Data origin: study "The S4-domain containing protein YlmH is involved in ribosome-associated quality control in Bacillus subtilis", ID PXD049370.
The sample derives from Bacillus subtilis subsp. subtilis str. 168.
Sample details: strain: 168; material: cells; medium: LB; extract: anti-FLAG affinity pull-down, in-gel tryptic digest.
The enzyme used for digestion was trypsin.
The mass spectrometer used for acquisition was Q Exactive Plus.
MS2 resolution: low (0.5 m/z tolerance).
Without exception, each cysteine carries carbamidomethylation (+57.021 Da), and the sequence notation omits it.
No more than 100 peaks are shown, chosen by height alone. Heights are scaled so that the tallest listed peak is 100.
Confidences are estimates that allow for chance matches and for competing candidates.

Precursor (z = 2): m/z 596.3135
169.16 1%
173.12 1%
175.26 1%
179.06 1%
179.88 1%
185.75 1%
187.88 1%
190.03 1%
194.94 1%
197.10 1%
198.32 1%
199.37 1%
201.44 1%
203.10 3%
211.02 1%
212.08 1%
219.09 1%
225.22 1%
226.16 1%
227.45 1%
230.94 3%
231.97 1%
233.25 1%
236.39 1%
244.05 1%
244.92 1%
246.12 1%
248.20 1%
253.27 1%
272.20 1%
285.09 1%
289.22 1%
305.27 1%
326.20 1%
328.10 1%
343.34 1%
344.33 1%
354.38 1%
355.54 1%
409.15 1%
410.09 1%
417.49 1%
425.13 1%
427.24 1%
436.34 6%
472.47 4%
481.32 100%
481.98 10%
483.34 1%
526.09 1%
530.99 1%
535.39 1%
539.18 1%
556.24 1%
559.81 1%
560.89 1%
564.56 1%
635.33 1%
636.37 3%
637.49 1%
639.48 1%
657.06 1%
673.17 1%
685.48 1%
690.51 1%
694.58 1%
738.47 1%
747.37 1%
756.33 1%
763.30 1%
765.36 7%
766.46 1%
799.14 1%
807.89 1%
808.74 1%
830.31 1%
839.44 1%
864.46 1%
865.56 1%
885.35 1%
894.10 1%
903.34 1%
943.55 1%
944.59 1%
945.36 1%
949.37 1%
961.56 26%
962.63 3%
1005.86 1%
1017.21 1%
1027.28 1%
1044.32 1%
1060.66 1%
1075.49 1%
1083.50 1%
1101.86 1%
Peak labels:
436.34 y3
636.37 y5
765.36 y6
961.56 y8
481.32 y8++
230.94 b2
472.47 y8-H2O++
203.10 a2
637.49 y5 13C
766.46 y6 13C
962.63 y8 13C
Candidate peptides:
#1 MVPVETVFNR (99%)
Chemical formula: C53H86N14O15S | Bonds covered: 4 of 9 | Source protein: Chemotaxis protein CheA (cheA, P29072) | Protein positions: 354-363 | Observed mass: 1190.612 Da